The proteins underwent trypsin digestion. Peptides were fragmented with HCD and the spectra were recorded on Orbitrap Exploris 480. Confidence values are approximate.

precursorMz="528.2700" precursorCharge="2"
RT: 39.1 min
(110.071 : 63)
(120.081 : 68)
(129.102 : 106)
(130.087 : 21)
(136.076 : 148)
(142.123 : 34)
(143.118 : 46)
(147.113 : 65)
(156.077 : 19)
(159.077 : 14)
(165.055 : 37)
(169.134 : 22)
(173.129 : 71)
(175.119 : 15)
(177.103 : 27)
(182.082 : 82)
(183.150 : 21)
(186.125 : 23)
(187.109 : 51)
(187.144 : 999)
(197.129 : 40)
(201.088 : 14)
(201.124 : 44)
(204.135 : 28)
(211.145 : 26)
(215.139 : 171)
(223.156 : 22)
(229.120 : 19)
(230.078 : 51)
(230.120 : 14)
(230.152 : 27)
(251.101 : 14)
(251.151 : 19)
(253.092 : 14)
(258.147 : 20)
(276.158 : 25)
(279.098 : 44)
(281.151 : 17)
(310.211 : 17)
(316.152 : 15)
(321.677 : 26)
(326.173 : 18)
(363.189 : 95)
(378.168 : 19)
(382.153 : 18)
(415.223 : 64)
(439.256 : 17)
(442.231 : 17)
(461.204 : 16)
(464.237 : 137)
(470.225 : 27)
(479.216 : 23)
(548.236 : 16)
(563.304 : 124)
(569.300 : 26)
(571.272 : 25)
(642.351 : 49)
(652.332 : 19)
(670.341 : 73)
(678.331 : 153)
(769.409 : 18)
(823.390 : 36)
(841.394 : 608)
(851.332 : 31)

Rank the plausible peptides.
- TIYDVTSEK [0.99]

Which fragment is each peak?
129.102 -> y(1)-H2O, 130.087 -> y(1)-NH3, 136.076 -> immonium Y, 147.113 -> y(1), 173.129 -> int VT-CO, 187.144 -> a(2), 197.129 -> b(2)-H2O, 201.124 -> int VT, 215.139 -> b(2), 251.101 -> int YD-CO, 258.147 -> y(2)-H2O, 276.158 -> y(2), 279.098 -> int YD, 316.152 -> int DVT, 363.189 -> y(3), 378.168 -> int YDV, 464.237 -> y(4), 479.216 -> int YDVT, 563.304 -> y(5), 678.331 -> y(6), 823.390 -> y(7)-H2O, 841.394 -> y(7)

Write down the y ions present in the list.
y1, y2, y3, y4, y5, y6 and y7.